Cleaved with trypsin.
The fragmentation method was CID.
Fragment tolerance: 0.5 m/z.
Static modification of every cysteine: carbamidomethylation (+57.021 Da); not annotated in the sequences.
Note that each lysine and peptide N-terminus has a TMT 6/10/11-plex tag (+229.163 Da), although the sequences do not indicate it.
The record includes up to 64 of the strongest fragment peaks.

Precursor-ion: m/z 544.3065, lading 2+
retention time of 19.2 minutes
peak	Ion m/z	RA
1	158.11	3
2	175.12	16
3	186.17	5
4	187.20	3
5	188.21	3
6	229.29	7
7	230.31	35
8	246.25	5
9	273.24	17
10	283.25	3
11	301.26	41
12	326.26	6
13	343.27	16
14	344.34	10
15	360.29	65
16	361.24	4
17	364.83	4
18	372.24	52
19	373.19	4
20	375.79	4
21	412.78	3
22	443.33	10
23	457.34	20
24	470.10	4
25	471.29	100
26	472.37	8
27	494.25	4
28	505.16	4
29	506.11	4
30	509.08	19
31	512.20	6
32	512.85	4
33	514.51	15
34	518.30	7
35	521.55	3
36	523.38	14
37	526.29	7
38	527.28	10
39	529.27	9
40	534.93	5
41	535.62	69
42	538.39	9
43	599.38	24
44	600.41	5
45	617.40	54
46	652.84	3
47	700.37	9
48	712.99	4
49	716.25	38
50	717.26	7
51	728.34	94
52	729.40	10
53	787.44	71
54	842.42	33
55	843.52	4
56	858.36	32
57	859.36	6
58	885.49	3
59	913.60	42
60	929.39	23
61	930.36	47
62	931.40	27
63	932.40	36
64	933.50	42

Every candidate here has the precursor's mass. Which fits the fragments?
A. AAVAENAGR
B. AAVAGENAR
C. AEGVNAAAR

Best fit: B
b and y ions that find a matching peak: 9 for A, 14 for B and 7 for C.

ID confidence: 99%
Matched peaks:
  158.11 y1-NH3
  175.12 y1
  246.25 y2
  273.24 a1
  301.26 b1
  343.27 y3-NH3
  360.29 y3
  361.24 y3 isotope
  372.24 b2
  373.19 b2 isotope
  443.33 a3
  471.29 b3
  472.37 b3 isotope
  529.27 y5-NH3
  535.62 prec-H2O++
  599.38 b5
  600.41 b5 isotope
  617.40 y6
  716.25 y7
  717.26 y7 isotope
  728.34 b6
  729.40 b6 isotope
  787.44 y8
  842.42 b7
  843.52 b7 isotope
  885.49 a8
  913.60 b8